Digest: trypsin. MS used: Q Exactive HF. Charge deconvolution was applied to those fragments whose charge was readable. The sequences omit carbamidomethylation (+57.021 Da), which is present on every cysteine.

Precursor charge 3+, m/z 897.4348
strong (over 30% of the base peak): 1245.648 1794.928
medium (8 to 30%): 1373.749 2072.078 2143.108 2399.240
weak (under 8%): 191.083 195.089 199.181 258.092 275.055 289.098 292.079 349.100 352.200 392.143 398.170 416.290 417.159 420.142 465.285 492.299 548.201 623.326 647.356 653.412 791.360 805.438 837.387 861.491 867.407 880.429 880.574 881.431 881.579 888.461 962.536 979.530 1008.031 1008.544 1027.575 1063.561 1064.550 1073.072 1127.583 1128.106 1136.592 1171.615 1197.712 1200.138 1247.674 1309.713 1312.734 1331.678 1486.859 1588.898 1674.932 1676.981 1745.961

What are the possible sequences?
* MCGAQAGGPDASTIKPGETTIQGSVTR - confident, 99%

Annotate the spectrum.
289.098 int CGA; 292.079 b_2; 349.100 b_3; 392.143 a_4; 417.159 int CGAQ; 420.142 b_4; 548.201 b_5; 623.326 y_12++; 647.356 y_6; 791.360 b_17-H2O++; 861.491 y_8; 962.536 y_9; 979.530 y_19++; 1008.031 y_20++; 1063.561 y_22-NH3++; 1127.583 y_23-NH3++; 1171.615 y_24++; 1200.138 y_25++; 1245.648 y_12; 1373.749 y_13; 1486.859 y_14; 1674.932 y_16; 1745.961 y_17; 2072.078 y_21; 2143.108 y_22; 2399.240 y_25

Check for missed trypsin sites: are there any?
No.

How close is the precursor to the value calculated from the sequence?
Compared with the calculated m/z (897.4339), the error amounts to +1.0 ppm.